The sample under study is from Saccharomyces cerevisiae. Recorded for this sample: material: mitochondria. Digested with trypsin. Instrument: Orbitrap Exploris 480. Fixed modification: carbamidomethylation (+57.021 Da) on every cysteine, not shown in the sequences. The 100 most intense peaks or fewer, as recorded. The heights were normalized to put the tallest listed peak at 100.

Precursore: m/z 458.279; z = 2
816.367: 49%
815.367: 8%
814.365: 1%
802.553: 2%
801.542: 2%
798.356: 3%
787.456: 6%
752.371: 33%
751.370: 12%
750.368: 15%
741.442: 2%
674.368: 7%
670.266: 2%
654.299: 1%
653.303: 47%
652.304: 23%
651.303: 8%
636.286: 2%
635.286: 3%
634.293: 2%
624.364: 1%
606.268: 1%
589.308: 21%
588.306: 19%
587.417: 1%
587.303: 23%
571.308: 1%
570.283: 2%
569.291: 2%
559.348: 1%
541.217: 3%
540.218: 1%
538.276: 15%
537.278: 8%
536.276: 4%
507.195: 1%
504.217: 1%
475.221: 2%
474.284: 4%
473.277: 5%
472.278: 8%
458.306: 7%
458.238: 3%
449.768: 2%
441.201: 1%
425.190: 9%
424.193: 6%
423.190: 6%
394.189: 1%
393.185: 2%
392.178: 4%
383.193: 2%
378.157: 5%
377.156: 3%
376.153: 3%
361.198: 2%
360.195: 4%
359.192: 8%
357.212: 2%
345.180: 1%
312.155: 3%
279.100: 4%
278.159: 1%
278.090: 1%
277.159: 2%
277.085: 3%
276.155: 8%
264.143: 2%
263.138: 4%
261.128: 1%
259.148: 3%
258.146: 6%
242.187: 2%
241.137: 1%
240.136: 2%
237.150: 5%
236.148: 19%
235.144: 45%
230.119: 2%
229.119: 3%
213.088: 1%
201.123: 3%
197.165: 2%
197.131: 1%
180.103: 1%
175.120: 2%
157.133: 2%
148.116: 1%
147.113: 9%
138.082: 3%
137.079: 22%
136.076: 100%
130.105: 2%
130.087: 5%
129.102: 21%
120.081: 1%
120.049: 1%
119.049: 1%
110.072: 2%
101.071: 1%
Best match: KIDAIT(+27.99)VK
Estimated confidence: very low, 20%
Close rivals: KIDAITVK(+27.99), very low, 10%; other, moderate, 70%
Peak labels (first sequence): 129.102 -> y_1-18 | 130.087 -> y_1-17 | 130.105 -> y_1-18 13C | 147.113 -> y_1 | 148.116 -> y_1 13C | 242.187 -> b_2 | 357.212 -> b_3 | 449.768 -> precursor-17(2+) | 559.348 -> y_5 | 674.368 -> y_6 | 787.456 -> y_7